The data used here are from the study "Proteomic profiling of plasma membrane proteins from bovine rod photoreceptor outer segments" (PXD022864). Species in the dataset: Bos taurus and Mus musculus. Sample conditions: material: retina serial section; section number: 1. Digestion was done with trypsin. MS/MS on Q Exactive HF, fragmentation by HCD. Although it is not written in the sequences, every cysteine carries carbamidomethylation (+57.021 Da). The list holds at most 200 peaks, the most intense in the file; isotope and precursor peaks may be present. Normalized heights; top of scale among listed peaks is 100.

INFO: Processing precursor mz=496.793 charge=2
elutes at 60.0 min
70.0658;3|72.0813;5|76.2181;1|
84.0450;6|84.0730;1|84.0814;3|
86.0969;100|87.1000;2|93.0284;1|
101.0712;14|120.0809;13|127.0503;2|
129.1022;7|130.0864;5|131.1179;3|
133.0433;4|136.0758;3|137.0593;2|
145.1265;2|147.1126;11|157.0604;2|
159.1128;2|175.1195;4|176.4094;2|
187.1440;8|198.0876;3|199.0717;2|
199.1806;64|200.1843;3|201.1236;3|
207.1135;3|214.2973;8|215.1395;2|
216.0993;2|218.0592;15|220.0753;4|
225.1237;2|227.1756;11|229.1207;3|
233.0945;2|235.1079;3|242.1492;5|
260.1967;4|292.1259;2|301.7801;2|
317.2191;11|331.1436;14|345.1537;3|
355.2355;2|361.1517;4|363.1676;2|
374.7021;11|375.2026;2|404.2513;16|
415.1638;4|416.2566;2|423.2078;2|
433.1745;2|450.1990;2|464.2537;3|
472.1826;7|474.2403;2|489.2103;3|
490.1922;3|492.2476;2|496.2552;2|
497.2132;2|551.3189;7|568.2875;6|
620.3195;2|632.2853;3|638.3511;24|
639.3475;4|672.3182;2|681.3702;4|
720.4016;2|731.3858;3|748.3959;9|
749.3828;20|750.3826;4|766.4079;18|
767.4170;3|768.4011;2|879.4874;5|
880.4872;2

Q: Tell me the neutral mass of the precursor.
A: Take the m/z, subtract 1.00728, multiply what remains by 2, and you get 991.571 Da.

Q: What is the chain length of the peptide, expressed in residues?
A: Residue count: 9.

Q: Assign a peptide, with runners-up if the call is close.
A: LLQSFSGLK
ID confidence: 0.99

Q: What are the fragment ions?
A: 86.0969 [imm. L/I], 199.1806 [a2], 638.3511 [y6], 749.3828 [y7-17], 766.4079 [y7], 404.2513 [y4], 101.0712 [imm. Q], 120.0809 [imm. F], 147.1126 [y1], 374.7021 [y7-18(2+)], 227.1756 [b2], 317.2191 [y3], 748.3959 [y7-18], 551.3189 [y5], 129.1022 [y1-18], 84.0450 [imm. Q-17], 130.0864 [y1-17], 242.1492 [internal-LQ], 879.4874 [y8], 750.3826 [y7-17 M+1], 260.1967 [y2], 767.4170 [y7 M+1], 84.0814 [imm. K-17], 200.1843 [a2 M+1], 235.1079 [internal-SF], 198.0876 [internal-QS-18], 207.1135 [internal-SF-28], 345.1537 [internal-QSF-18], 216.0993 [internal-QS], 375.2026 [y7-18(2+) M+1], 355.2355 [b3], 880.4872 [y8 M+1], 450.1990 [internal-QSFS], 363.1676 [internal-QSF], 87.1000 [imm. L/I M+1]

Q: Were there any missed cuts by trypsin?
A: None were missed.

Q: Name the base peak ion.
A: The annotation at m/z 86.0969 is imm. L/I, which stands for the immonium ion of leucine or isoleucine.